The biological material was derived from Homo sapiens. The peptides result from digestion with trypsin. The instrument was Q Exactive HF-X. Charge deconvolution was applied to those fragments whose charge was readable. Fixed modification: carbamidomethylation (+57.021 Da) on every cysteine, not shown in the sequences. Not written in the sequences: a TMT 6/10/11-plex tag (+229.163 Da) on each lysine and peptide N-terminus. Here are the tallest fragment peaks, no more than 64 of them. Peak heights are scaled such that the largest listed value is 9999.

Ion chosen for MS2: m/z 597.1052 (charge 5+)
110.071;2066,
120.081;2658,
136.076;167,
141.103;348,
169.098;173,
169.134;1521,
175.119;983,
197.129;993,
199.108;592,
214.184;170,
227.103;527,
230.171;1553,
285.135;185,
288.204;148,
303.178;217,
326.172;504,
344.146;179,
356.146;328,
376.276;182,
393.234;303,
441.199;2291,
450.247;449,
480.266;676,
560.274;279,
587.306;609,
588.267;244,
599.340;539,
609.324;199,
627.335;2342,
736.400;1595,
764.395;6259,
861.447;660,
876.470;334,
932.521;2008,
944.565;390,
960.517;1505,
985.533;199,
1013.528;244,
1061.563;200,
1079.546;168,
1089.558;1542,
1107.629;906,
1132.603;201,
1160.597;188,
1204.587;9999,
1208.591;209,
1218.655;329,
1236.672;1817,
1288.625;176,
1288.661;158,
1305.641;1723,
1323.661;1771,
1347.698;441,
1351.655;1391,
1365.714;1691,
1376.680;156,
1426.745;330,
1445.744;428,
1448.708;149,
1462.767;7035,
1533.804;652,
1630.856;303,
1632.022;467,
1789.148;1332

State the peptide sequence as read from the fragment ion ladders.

The 5+ precursor at m/z 597.1052 corresponds to a neutral mass of 2980.490 Da.

With water plus a proton (19.018) as the starting point, the y ladder from the C-terminus reads:
y1 175.119: +156.101 = R
y2 303.178: +128.059 = Q
y3 450.247: +147.069 = F
y4 587.306: +137.059 = H
y5 944.565: +357.259 = K(+229.16)
y6 1107.629: +163.064 = Y
y7 1236.672: +129.043 = E
y8 1365.714: +129.042 = E
y9 1462.767: +97.053 = P
y10 1533.804: +71.037 = A
y11 1630.856: +97.052 = P
What remains between the final y ion and the whole peptide (MH+)? 1350.64 = a gap of unknown composition

b ions in order from the N-terminus, measured from a proton (1.007):
b1 393.234: +392.227 = Y with the terminal +229.16
b2 480.266: +87.032 = S
b3 627.335: +147.069 = F
b4 764.395: +137.060 = H
b5 861.447: +97.052 = P
b6 960.517: +99.070 = V
b7 1089.558: +129.041 = E
b8 1204.587: +115.029 = D
b9 1351.655: +147.068 = F
b10 1448.708: +97.053 = P

The peptide matched here is YSFHPVEDFPAPEEYKHFQR; its mass is calculated as 2980.491 Da.

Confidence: secure
Annotated peaks:
imm. H 110.071
imm. F 120.081
imm. Y 136.076
int. PA-CO 141.103
int. PA 169.098
int. PV-CO 169.134
y1 175.119
int. PV 197.129
int. PE-CO 199.108
int. PE 227.103
tag ion 230.171
int. FH 285.135
y2 303.178
int. PVE 326.172
int. VED 344.146
int. PEE 356.146
b1 393.234
int. PVED 441.199
y3 450.247
b2 480.266
y4 587.306
int. PVEDF 588.267
a3 599.340
b3-H2O 609.324
b3 627.335
a4 736.400
b4 764.395
b5 861.447
int. PEEYK 876.470
a6 932.521
y5 944.565
b6 960.517
int. PEEYKH 1013.528
a7 1061.563
b7 1089.558
y6 1107.629
b8 1204.587
y7-H2O 1218.655
y7 1236.672
a9 1323.661
y8-H2O 1347.698
b9 1351.655
y8 1365.714
y9-NH3 1445.744
b10 1448.708
y9 1462.767
y10 1533.804
y11 1630.856